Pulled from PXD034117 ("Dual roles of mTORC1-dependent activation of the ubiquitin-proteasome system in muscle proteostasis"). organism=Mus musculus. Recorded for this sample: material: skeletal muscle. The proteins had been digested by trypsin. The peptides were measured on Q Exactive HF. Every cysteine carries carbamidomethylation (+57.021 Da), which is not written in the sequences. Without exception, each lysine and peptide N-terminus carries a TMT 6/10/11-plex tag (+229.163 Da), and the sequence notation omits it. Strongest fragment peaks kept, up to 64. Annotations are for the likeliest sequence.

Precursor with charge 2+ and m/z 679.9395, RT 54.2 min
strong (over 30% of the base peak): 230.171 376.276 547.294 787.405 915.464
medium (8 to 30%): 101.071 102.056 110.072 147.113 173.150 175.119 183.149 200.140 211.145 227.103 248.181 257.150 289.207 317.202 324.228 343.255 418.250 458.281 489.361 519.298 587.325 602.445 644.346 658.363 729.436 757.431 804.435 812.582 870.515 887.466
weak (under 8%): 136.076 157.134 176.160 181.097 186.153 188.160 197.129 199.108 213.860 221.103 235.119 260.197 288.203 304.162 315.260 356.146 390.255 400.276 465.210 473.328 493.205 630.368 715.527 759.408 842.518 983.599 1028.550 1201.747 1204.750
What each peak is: 102.056 immonium E, 230.171 whole tag, 289.207 a1, 317.202 b1, 324.228 int PIL, 376.276 y1, 390.255 a2, 418.250 b2, 489.361 y2, 519.298 a3, 547.294 b3, 602.445 y3, 644.346 b4, 715.527 y4, 729.436 a5, 757.431 b5, 812.582 y5, 842.518 a6, 870.515 b6, 983.599 b7
Peptide candidates:
1) STEPILIK (firm, 99%)
Mods: only the fixed ones; Formula: C57[13C]8H113N11[15N]2O17; Calculated mass: 1357.8586 Da; Cleavages seen: 7 of 7; Organism: Mus musculus; Neutral mass: 1357.864 Da; Residues whose order the peaks leave open: none